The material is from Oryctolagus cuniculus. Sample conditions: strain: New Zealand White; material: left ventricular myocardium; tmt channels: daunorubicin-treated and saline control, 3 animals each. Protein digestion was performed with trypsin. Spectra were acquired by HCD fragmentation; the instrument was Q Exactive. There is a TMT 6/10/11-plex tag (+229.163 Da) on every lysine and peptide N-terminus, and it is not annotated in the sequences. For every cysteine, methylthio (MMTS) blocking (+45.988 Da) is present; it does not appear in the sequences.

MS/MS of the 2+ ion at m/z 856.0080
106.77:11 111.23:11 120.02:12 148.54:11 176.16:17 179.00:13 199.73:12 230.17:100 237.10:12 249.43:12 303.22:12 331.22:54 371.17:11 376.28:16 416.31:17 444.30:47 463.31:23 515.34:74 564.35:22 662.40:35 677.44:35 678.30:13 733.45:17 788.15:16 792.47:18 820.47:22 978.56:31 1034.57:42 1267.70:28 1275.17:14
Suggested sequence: TLAFASVDLTSK (very high)
PTMs: only the fixed ones | Chemical formula: C72[13C]8H133N15[15N]2O23 | Matched intensity: 78% | Protein match: Acyl-coenzyme A thioesterase 13 (G1T641) | Location: 367-378 | Protein's organism: Oryctolagus cuniculus | Residues the ladder does not order: none
Ion assignments: 230.17 = intact tag | 303.22 = a1+ | 331.22 = b1+ | 376.28 = y1+ | 416.31 = a2+ | 444.30 = b2+ | 463.31 = y2+ | 515.34 = b3+ | 564.35 = y3+ | 662.40 = b4+ | 677.44 = y4+ | 733.45 = b5+ | 792.47 = y5+ | 820.47 = b6+ | 978.56 = y7+ | 1034.57 = b8+ | 1267.70 = y10+